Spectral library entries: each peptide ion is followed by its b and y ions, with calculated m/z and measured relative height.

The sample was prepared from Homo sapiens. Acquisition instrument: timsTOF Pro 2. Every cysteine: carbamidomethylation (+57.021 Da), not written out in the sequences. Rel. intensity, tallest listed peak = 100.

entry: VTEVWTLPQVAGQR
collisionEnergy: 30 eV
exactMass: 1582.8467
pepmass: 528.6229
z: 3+
mz_array: [429.234,431.236,530.305,578.317,658.363,716.361,755.416,829.445,926.498,1224.662]
intensity_array: [75,100,85,42,99,11,59,18,31,8]
annotation: ["b4+","y4+","y5+","y10++","y6+","b6+","y7+","b7+","b8+","b11+"]

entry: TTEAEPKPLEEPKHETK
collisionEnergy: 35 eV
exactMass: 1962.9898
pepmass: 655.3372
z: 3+
mz_array: [248.160,332.145,514.262,532.225,668.367,716.893,739.410,781.415,816.933,854.425,858.926,868.452,881.455,931.978,997.495,1207.632]
intensity_array: [78,44,100,53,64,62,41,71,74,68,80,61,77,53,39,37]
annotation: ["y2+","b3+","y4+","b5+","y11++","y12++","y6+","y13++","y14++","b8+","b15++","y7+","y15++","y16++","y8+","y10+"]

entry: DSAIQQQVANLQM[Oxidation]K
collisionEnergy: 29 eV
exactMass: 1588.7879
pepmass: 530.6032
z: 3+
mz_array: [274.103,294.148,422.207,515.246,535.291,538.282,602.311,649.334,720.371,771.363,819.439,947.498]
intensity_array: [77,64,50,47,51,78,42,18,100,76,42,54]
annotation: ["b3+","y2+","y3+","b5+","y4+","y9++","y10++","y5+","y6+","b7+","y7+","y8+"]

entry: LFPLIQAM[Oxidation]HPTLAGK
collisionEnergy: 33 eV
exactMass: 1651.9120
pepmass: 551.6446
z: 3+
mz_array: [586.356,591.819,696.887,723.415,870.450,941.487,1182.630]
intensity_array: [45,100,99,52,42,27,96]
annotation: ["y6+","y11++","y13++","y7+","y8+","y9+","y11+"]

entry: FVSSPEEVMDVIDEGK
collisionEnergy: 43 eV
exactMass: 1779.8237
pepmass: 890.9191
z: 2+
mz_array: [333.177,334.176,421.208,448.204,518.261,561.288,660.356,775.383,776.346,875.415,906.424,1005.492,1134.535,1220.550,1360.630,1448.661,1534.694]
intensity_array: [100,41,47,30,53,40,42,36,42,28,38,92,30,35,36,25,45]
annotation: ["y3+","b3+","b4+","y4+","b5+","y5+","y6+","y7+","b7+","b8+","y8+","y9+","y10+","b11+","y12+","b13+","y14+"]

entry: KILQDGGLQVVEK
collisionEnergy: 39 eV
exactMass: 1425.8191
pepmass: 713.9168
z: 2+
mz_array: [276.155,355.270,375.224,483.329,598.356,602.351,655.377,712.399,715.435,772.456,829.478,944.505,953.541,1052.610,1072.563,1185.647,1298.731]
intensity_array: [77,45,81,9,51,84,71,73,76,52,100,54,59,42,55,47,9]
annotation: ["y2+","b3+","y3+","b4+","b5+","y5+","b6+","b7+","y6+","y7+","y8+","y9+","b9+","b10+","y10+","y11+","y12+"]